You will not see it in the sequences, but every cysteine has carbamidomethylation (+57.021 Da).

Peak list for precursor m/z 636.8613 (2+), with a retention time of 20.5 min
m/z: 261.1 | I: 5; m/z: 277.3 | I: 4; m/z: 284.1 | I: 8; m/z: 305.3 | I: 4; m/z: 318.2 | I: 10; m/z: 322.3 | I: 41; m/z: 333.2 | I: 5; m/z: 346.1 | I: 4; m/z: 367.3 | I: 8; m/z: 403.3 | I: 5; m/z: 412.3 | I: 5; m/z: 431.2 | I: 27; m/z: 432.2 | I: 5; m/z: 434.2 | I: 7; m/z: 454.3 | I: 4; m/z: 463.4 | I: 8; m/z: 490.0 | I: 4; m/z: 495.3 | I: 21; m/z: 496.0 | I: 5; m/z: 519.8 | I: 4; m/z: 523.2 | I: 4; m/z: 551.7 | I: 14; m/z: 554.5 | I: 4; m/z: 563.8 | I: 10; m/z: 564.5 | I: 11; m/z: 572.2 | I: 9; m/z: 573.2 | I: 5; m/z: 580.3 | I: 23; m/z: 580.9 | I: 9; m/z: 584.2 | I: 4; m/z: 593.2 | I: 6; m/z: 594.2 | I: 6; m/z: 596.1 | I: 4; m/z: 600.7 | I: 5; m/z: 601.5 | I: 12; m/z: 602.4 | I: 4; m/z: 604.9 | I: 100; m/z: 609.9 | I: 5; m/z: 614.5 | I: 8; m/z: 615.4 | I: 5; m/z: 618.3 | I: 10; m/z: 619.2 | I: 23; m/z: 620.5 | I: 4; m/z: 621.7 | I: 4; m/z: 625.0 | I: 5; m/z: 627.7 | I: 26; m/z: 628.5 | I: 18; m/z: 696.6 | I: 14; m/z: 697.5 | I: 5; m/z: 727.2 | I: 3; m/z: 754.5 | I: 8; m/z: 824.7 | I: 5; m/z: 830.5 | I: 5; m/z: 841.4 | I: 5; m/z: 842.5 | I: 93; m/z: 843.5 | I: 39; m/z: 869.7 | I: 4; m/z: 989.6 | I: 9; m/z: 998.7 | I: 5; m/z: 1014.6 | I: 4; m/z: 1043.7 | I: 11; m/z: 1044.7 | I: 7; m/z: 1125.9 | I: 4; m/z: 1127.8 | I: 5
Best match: IGIM(+15.99)PGYIHKK
Probability: 99%
Calculated monoisotopic mass: 1271.7060 Da
Matched intensity: 36%
Bonds covered: 6 of 10
Taxon: Staphylococcus aureus
Marked peaks:
403.3: a(4)
412.3: y(3)
431.2: b(4)
432.2: b(4) isotope
495.3: y(8)++
563.8: b(10)++
580.3: y(10)++
627.7: precursor-H2O++
842.5: y(7)
843.5: y(7) isotope
989.6: y(8)
998.7: b(9)

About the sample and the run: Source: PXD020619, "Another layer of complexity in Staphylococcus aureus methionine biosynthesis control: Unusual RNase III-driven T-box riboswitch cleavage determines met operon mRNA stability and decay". Organism of origin: Staphylococcus aureus subsp. aureus str. Newman. Peptides were produced with trypsin as the protease. The data were collected using CID fragmentation. Fragment tolerance: 0.5 m/z.